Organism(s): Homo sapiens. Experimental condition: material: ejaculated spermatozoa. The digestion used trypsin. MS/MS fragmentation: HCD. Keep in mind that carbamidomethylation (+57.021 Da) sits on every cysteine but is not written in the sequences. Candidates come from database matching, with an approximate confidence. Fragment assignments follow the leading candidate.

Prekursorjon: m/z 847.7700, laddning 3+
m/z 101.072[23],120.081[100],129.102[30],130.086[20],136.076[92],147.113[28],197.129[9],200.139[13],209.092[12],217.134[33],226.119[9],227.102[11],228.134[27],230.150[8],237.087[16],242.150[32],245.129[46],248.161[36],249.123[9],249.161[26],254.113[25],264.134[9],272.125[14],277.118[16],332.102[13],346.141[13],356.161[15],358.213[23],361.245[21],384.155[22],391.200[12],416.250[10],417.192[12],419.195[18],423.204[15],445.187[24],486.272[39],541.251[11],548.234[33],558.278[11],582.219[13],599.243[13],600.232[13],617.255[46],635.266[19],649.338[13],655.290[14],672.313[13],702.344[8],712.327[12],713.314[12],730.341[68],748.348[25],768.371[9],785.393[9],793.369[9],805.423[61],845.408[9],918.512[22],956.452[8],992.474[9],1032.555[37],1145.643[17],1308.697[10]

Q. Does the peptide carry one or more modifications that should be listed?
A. Yes, the peptide has acetylation on the N-terminus.

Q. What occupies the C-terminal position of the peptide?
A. Lysine, K.

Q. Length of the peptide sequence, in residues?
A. The peptide has 21 residues.

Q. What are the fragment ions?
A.
m/z 120.081: imm. F
m/z 136.076: imm. Y
m/z 730.341: b6-H2O
m/z 805.423: y7
m/z 617.255: b5-H2O
m/z 245.129: PF internal
m/z 486.272: PFLQ internal
m/z 1032.555: y9
m/z 248.161: y2
m/z 217.134: PF-CO internal
m/z 548.234: b4
m/z 242.150: LQ internal
m/z 129.102: y1-H2O
m/z 147.113: y1
m/z 228.134: IN internal
m/z 254.113: b2-H2O
m/z 748.348: b6
m/z 445.187: NLGC internal
m/z 358.213: LPF internal
m/z 101.072: imm. Q
m/z 918.512: y8
m/z 361.245: y3
m/z 130.086: y1-NH3
m/z 635.266: b5
m/z 419.195: b3
m/z 1145.643: y10
m/z 277.118: FE internal
m/z 272.125: b2
m/z 332.102: GCN internal
m/z 649.338: PFLQY internal
m/z 200.139: IN-CO internal
m/z 391.200: a3
m/z 1308.697: y11
m/z 992.474: b8
m/z 249.123: TF internal
m/z 845.408: b7
m/z 230.150: y2-H2O

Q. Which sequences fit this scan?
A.
  [Acetyl]-QTFESLPFLQYINLGCNLITK 99%

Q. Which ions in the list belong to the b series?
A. b2, b3, b4, b5, b6, b7 and b8.

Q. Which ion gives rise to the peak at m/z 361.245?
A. At m/z 361.245 the ion is y3, which denotes the last 3 residues (ITK), charge 1+.

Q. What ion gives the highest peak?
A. m/z 120.081 = imm. F; the immonium ion of phenylalanine.

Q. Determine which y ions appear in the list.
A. y1, y2, y3, y7, y8, y9, y10 and y11.